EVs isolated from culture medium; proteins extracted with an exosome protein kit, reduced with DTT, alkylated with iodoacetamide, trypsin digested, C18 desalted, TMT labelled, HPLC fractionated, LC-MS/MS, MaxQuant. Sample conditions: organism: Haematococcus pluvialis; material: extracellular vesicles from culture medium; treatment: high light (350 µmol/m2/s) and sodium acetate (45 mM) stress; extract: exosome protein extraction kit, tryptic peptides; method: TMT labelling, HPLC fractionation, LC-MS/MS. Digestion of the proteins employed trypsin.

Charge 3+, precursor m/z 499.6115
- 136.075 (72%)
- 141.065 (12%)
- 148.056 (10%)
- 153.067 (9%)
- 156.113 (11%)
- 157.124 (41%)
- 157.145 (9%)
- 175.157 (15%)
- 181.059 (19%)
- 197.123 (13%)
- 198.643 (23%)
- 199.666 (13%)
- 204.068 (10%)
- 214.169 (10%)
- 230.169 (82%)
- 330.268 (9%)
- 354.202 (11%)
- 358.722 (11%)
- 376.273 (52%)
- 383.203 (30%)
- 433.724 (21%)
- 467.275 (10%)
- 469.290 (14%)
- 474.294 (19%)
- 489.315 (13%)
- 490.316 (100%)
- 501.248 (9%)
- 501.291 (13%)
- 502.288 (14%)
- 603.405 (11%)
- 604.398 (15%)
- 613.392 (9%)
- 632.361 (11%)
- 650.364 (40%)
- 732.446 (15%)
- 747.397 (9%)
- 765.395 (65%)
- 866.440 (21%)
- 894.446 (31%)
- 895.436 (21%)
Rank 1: K(tmt)YEDEINK(tmt)
ID confidence: toss-up, 60%
Observed mass: 1495.813 Da
Ions assigned: [(490.316, "y2"), (230.169, "cleaved tag"), (136.075, "immonium Y"), (765.395, "b4"), (376.273, "y1"), (650.364, "b3"), (894.446, "b5"), (383.203, "b4++"), (866.440, "a5"), (732.446, "y4"), (603.405, "y3"), (632.361, "b3-H2O"), (330.268, "a1"), (747.397, "b4-H2O")]